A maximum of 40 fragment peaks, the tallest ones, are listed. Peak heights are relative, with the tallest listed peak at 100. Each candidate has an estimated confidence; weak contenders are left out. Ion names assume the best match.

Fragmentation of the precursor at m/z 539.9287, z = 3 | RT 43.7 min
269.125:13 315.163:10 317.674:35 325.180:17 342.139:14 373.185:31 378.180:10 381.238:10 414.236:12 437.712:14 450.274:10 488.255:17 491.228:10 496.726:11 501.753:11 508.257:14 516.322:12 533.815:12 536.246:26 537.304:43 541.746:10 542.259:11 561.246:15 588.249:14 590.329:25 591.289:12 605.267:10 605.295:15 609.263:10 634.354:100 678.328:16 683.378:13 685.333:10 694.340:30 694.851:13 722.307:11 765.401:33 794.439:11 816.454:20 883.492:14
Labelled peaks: y4 (537.30); y5 +P (634.35); y6 +M (765.40); y8 2+ +YS (508.26); y12 2+ (694.34); y12-H2O 2+ (685.33); int PFAG (373.19); int PVQY (488.26)
Proposed sequence: MVPFAGYSMPVQYK - 0.90
Mods: none
Calculated mass: 1616.7731 Da
Mass error: -5.5 ppm
Bonds covered: 5 of 13
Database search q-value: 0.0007
Neutral mass: 1616.764 Da
Residues whose order the peaks leave open: M1-V2, P3-G6, Y7-S8, V11-K14

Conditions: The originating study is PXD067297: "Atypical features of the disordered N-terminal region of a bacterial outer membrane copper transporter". Sample source (organism): Caulobacter vibrioides NA1000. Recorded for this sample: strain: NA1000; medium: PYE. Protease: trypsin. The experiment used timsTOF Pro as its mass spectrometer.